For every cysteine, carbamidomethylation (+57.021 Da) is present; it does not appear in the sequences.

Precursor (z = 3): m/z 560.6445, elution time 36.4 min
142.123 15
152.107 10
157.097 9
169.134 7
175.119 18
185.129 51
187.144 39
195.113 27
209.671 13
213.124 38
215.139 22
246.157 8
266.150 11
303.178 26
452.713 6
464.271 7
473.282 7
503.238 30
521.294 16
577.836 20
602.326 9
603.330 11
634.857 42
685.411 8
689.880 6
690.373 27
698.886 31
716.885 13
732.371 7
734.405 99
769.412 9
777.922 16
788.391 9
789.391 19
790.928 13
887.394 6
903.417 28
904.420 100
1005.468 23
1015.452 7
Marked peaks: y1 175.12 | y6 685.41 | y8++ 464.27 | y9++ 521.29 | y10++ 577.84 | y11++ 634.86 | y12++ 698.89 | y13++ 734.41 | y14++ 777.92 | b2 213.12 | y12-H2O++ 689.88 | y12-NH3++ 690.37 | y14-NH3++ 769.41 | b2-H2O 195.11 | b3-H2O 266.15 | a2 185.13
Best hit: (+26.02)-VSAQNINIEASVPRR
Match probability: 0.80
Competing matches: none in contention
Observed mass: 1678.912 Da

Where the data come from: Taxon: Synechocystis sp. PCC 6803 substr. GT-I. The sample: strain: PCC 6803 substrain GT-I; material: cells; medium: BG-11; setting: turbidostat photobioreactor, artificial day-night light regime, 7% CO2. Protein digestion was performed with trypsin. Acquisition details: instrument Q Exactive HF, fragmentation HCD.